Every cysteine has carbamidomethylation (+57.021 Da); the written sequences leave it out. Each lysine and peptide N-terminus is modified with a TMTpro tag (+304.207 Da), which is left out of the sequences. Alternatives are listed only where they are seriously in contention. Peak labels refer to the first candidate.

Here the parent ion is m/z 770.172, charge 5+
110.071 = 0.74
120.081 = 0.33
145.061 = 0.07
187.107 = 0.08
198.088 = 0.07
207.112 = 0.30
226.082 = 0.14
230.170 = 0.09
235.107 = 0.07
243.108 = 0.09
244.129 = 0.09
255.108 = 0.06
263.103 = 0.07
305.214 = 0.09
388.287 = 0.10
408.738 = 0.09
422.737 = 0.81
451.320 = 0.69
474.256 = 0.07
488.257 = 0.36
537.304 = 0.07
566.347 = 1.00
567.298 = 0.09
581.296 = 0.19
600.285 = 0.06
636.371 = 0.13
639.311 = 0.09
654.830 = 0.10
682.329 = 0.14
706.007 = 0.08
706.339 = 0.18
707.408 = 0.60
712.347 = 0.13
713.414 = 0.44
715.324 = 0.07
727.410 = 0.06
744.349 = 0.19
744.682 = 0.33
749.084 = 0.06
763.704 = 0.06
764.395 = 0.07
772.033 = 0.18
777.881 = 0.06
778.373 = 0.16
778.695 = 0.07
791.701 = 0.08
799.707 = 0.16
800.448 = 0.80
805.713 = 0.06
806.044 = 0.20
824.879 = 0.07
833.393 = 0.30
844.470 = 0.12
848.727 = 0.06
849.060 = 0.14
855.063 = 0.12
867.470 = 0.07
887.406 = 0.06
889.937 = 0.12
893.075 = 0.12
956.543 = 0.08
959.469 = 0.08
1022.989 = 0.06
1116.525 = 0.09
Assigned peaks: [(451.320, "y1"), (566.347, "y2"), (713.414, "y3"), (800.448, "y4"), (956.543, "y6"), (537.304, "b2"), (636.371, "b3"), (707.408, "b4"), (844.470, "b5"), (422.737, "b5++"), (488.257, "b6++"), (581.296, "b7++"), (654.830, "b8++"), (712.347, "b9++"), (833.393, "b11++"), (889.937, "b12++"), (639.311, "b13+++"), (1022.989, "b14++"), (682.329, "b14+++"), (706.007, "b15+++"), (744.349, "b16+++"), (824.879, "b11-NH3++"), (145.061, "SG internal"), (187.107, "VS internal"), (207.112, "SF-CO internal"), (235.107, "SF internal"), (243.108, "NQ internal"), (244.129, "SGV internal"), (263.103, "FD internal"), (110.071, "imm H"), (120.081, "imm F"), (305.214, "whole tag"), (706.339, "b15+++ isotope"), (744.682, "b16+++ isotope")]
Peptide: MTVAHMWFDNQIHEADTTENQSGVSFDK (near certain, 99%)
Elemental formula: C155[13C]14H254N40[15N]4O54S2
Bond coverage: 19 of 27
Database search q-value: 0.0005
Protein: Sodium/potassium-transporting ATPase subunit alpha-1 (ATP1A1, P05023)
Residues: 386-413
Species: Homo sapiens
Measured neutral mass: 3845.824 Da
Order taken from the database: M1-T2, N10-Q11, T17-S22, G23-V24

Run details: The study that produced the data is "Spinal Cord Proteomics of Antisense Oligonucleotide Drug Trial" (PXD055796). The sample was prepared from Homo sapiens. Conditions of this sample: run type: fraction series; material: spinal cord tissue; extract: high-pH reversed-phase peptide fraction; fraction: 87. Proteins were cut into peptides with trypsin. Mass spectrometer: Orbitrap Astral. Fragmentation method: HCD.